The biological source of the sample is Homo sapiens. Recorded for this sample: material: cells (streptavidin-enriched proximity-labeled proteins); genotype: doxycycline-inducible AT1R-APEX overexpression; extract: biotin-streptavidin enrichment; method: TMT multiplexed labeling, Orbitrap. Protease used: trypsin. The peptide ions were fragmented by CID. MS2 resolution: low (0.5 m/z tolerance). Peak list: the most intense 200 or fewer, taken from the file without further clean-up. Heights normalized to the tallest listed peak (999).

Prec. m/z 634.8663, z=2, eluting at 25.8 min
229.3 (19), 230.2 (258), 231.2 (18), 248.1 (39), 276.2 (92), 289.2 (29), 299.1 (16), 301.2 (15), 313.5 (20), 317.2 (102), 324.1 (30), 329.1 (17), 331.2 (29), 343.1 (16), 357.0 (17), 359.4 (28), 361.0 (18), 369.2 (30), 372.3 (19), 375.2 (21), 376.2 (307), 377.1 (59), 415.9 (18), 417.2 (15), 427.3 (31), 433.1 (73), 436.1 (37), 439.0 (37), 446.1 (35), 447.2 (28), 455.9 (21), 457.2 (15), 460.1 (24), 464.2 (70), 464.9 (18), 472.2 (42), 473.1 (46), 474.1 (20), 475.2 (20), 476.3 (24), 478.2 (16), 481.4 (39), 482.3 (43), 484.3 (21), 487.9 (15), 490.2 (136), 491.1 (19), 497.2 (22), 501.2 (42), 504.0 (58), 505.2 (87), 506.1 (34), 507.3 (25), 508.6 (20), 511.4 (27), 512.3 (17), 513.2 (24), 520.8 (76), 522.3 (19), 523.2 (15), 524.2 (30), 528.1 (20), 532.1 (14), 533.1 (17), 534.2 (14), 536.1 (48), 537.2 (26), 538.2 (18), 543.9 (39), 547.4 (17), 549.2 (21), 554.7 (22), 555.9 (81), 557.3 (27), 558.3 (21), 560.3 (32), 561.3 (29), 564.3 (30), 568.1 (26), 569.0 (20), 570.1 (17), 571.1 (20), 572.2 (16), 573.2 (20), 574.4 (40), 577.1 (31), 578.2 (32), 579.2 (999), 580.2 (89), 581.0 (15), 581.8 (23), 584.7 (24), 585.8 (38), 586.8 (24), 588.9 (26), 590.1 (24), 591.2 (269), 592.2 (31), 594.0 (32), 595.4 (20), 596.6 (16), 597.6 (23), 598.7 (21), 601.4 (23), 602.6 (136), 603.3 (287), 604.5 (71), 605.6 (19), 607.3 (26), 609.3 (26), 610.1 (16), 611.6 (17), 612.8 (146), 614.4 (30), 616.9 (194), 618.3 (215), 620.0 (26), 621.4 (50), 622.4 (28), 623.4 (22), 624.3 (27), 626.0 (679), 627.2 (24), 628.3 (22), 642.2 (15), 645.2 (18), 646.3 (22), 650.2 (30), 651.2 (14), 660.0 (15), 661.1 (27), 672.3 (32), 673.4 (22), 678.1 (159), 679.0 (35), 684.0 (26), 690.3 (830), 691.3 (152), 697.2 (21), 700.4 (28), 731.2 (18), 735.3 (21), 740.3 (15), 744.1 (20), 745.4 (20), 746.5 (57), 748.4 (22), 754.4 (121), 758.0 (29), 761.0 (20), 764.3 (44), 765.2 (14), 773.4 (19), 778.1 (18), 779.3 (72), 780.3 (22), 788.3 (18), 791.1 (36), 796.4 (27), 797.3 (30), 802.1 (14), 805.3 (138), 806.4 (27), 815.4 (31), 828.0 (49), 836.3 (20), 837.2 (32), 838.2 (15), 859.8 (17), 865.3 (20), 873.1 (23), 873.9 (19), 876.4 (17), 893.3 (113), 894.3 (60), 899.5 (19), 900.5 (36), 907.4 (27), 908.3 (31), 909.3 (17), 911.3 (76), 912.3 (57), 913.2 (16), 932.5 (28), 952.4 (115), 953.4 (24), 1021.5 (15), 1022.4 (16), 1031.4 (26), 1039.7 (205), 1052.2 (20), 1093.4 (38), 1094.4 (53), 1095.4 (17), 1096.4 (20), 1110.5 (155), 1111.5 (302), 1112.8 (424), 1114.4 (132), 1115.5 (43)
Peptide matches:
1. [+229.1629]-SFDVTNK[+229.1629]: secure
PTMs: a TMT 6/10/11-plex tag on the N-terminus and a TMT 6/10/11-plex tag on K7 | Chemical formula: C51[13C]8H95N11[15N]2O17 | Share of listed intensity explained: 38% | Cleavage: one end was not made by the enzyme | Residues the ladder does not order: none
Annotated peaks: 579.2 is b3, 690.3 is y4, 626.0 is prec-H2O^2, 376.2 is y1, 591.2 is y3, 691.3 is y4 13C, 805.3 is y5, 490.2 is y2, 952.4 is y6, 893.3 is b6, 317.2 is b1, 580.2 is b3 13C, 779.3 is b5, 464.2 is b2, 894.3 is b6 13C, 377.1 is y1 13C, 436.1 is a2, 446.1 is b2-H2O, 672.3 is y4-H2O, 592.2 is y3 13C, 806.4 is y5 13C, 953.4 is y6 13C, 780.3 is b5 13C, 573.2 is y3-H2O, 491.1 is y2 13C